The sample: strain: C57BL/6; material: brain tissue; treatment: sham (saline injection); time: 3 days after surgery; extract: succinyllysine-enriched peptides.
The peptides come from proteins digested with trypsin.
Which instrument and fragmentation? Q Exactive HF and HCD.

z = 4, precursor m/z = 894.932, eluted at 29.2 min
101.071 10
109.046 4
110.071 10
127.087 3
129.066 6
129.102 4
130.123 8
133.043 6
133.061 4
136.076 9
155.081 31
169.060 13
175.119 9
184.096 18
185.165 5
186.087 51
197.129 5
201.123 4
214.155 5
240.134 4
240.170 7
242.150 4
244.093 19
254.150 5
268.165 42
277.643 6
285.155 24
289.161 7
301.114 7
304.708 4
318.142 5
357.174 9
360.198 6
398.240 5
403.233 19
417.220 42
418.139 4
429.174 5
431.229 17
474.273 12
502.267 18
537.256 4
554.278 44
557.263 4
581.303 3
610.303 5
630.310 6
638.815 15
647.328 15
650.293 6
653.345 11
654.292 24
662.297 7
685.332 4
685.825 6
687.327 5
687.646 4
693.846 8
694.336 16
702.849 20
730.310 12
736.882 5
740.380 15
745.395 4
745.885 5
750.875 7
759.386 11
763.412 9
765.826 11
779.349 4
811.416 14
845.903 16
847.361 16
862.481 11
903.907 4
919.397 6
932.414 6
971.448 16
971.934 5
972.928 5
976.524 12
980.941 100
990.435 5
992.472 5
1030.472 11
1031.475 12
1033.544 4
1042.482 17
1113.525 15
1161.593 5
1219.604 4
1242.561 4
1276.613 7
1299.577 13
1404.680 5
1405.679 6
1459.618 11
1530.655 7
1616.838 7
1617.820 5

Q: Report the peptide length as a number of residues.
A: The peptide is 33 residues long.

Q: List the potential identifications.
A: GQVLK[+100.0160]HVNGQDQIVPGLYAC[+57.0215]GEAAC[+57.0215]ASVHGANR (almost certain)

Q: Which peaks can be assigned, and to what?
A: 101.071 -> immonium Q, 110.071 -> immonium H, 127.087 -> int(PG-CO), 129.066 -> int(GA), 133.043 -> immonium C(cam), 136.076 -> immonium Y, 155.081 -> int(PG), 169.060 -> b2-NH3, 175.119 -> y1, 186.087 -> b2, 197.129 -> int(VP), 214.155 -> int(QI-CO), 242.150 -> int(QI), 244.093 -> int(QD), 254.150 -> int(VPG), 268.165 -> int(PGL), 277.643 -> y5 2+, 285.155 -> b3, 289.161 -> y2, 301.114 -> int(GQD), 357.174 -> int(DQI), 360.198 -> y3, 398.240 -> b4, 417.220 -> y4, 418.139 -> int(AC[+57.0215]GE), 429.174 -> int(GQDQ), 431.229 -> int(PGLY), 502.267 -> int(PGLYA), 537.256 -> y5-NH3, 554.278 -> y5, 557.263 -> y11 2+, 581.303 -> b10 2+, 630.310 -> b11-NH3 2+, 638.815 -> b11 2+, 650.293 -> y13 2+, 653.345 -> y6, 654.292 -> y19 3+, 662.297 -> int(PGLYAC[+57.0215]), 687.327 -> y20 3+, 693.846 -> b12-H2O 2+, 694.336 -> b12-NH3 2+, 702.849 -> b12 2+, 730.310 -> y14 2+, 740.380 -> y7, 745.395 -> b6-H2O, 750.875 -> b13-NH3 2+, 759.386 -> b13 2+, 763.412 -> b6, 765.826 -> y15 2+, 811.416 -> y8, 847.361 -> y16 2+, 862.481 -> b7, 903.907 -> y17 2+, 932.414 -> y18 2+, 971.448 -> y9, 971.934 -> y19-H2O 2+, 976.524 -> b8, 980.941 -> y19 2+, 1030.472 -> y20 2+, 1033.544 -> b9, 1042.482 -> y10, 1113.525 -> y11, 1161.593 -> b10, 1242.561 -> y12, 1276.613 -> b11, 1299.577 -> y13, 1404.680 -> b12, 1405.679 -> b12 M+1, 1459.618 -> y14, 1530.655 -> y15, 1616.838 -> b14

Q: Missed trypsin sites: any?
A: None.